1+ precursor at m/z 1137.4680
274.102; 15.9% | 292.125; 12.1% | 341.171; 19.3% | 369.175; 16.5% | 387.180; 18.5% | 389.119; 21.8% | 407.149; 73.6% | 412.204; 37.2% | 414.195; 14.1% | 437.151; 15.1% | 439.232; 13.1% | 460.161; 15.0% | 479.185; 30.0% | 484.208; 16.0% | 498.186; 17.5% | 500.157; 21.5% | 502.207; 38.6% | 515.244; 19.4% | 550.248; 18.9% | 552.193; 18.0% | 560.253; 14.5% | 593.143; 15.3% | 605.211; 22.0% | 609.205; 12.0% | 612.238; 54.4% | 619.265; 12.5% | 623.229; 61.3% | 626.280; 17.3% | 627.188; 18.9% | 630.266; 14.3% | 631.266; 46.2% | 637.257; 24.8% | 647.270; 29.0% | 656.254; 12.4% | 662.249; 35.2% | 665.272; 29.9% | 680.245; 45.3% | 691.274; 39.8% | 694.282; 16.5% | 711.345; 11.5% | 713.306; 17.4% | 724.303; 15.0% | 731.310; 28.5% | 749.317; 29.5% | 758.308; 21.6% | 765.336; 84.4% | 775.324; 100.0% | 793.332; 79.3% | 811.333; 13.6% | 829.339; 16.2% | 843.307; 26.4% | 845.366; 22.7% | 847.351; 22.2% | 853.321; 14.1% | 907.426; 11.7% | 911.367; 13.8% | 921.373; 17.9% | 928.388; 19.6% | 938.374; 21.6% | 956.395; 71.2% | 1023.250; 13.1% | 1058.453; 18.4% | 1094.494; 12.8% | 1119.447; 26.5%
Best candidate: YQDSEGLYY (prob. 0.99)
Elemental formula: C52H68N10O19
Calculated mass: 1136.4662 Da
Mass error: -4.8 ppm
Cleavages seen: 6 of 8
Observed mass: 1136.461 Da
Stretches of unproven order: Y1-Q2, S4-E5
Fragment ions: y4 (515.244), y6 (731.310), b2 (292.125), b3 (407.149), b5 (623.229), b6 (680.245), b7 (793.332), b8 (956.395), y5-H2O (626.280), y6-H2O (713.306), b5-H2O (605.211), b6-H2O (662.249), b7-H2O (775.324), b8-H2O (938.374), a7 (765.336), a8 (928.388), prec-H2O (1119.447), SEG internal (274.102), SEGL internal (387.180), QDSE internal (460.161)

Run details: Biological source: Homo sapiens. The sample: material: pleural effusion cells; clinical group: epithelioid malignant pleural mesothelioma; extract: HLA class I peptides (W6/32 immunoprecipitation). The peptides were not produced by a protease digestion step. The instrument in this experiment was Bruker Daltonics timsTOF series.